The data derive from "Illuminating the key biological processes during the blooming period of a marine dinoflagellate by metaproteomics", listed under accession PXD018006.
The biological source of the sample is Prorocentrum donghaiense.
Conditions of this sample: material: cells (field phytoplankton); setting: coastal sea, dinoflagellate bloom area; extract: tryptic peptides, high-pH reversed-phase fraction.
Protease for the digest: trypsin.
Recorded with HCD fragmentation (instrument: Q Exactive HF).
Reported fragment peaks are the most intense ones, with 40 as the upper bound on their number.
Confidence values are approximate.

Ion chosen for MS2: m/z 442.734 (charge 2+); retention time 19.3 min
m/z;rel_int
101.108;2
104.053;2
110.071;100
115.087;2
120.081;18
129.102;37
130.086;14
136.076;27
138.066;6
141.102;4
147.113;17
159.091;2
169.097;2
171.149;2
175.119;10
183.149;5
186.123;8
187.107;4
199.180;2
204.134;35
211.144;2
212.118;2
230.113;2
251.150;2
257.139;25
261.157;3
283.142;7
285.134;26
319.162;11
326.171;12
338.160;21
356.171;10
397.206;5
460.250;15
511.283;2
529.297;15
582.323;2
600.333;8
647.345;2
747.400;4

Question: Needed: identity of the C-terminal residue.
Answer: Lysine [K].

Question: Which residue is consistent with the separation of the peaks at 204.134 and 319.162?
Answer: Difference 115.028, in line with aspartate (D) (residue mass 115.027).

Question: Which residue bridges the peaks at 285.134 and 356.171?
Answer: With a residue mass of 71.037, alanine (A) matches the gap of 71.037.

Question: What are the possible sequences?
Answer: HFAPLDGK (prob. 0.99)

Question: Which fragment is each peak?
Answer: 101.11 Imm-K, 110.07 Imm-H, 120.08 Imm-F, 129.10 y(1)-H2O, 130.09 y(1)-NH3, 141.10 AP-CO internal, 147.11 y(1), 169.10 AP internal, 183.15 PL-CO internal, 186.12 y(2)-H2O, 187.11 y(2)-NH3, 204.13 y(2), 211.14 PL internal, 257.14 a(2), 285.13 b(2), 319.16 y(3), 326.17 PLD internal, 338.16 b(3)-H2O, 356.17 b(3), 397.21 APLD internal, 511.28 y(5)-H2O, 529.30 y(5), 582.32 y(6)-H2O, 600.33 y(6), 747.40 y(7)

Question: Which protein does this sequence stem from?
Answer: Uncharacterized protein (PCOR1329_LOCUS65953, A0ABN9WG47, Prorocentrum cordatum), residues 324 to 331.

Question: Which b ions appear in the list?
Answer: b2 and b3.

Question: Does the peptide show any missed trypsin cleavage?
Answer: Missed sites: 0.